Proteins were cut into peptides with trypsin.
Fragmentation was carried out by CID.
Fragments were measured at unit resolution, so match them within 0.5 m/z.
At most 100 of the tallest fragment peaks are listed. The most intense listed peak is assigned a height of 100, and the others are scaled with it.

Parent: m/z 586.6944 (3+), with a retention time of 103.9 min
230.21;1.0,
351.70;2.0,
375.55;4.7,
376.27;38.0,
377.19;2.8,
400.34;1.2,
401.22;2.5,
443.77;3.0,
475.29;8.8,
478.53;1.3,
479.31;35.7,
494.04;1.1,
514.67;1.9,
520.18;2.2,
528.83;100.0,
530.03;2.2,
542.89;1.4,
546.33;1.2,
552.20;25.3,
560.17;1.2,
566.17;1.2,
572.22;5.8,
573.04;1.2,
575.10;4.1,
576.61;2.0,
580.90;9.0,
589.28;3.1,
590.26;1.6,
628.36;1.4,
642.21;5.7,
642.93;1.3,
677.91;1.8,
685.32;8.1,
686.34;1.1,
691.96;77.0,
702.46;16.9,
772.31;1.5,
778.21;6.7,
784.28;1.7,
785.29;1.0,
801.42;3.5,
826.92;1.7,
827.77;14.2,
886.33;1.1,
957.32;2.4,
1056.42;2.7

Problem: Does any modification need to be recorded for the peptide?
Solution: Yes. Reportable: a TMT 6/10/11-plex tag on the N-terminus and a TMT 6/10/11-plex tag on K12.

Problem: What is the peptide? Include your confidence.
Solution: (tmt)-AVPFQNAVLNVK(tmt)
Chance of being right: 99%

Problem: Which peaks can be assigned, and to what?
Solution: b8 2+ (528.83) | b11 2+ (691.96) | y1 (376.27) | b7 2+ (479.31) | y4 (702.46) | p-H2O 3+ (580.90) | y2 (475.29) | y4-NH3 (685.32) | y3-NH3 (572.22) | b10 2+ (642.21) | y5 (801.42) | y3 (589.28) | b6 2+ (443.77) | y1 M+1 (377.19) | b8 (1056.42) | y5 2+ (401.22) | b7 (957.32) | y3 M+1 (590.26) | y3-NH3 M+1 (573.04) | y4-NH3 M+1 (686.34)

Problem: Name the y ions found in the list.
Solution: y1, y2, y3, y4 and y5.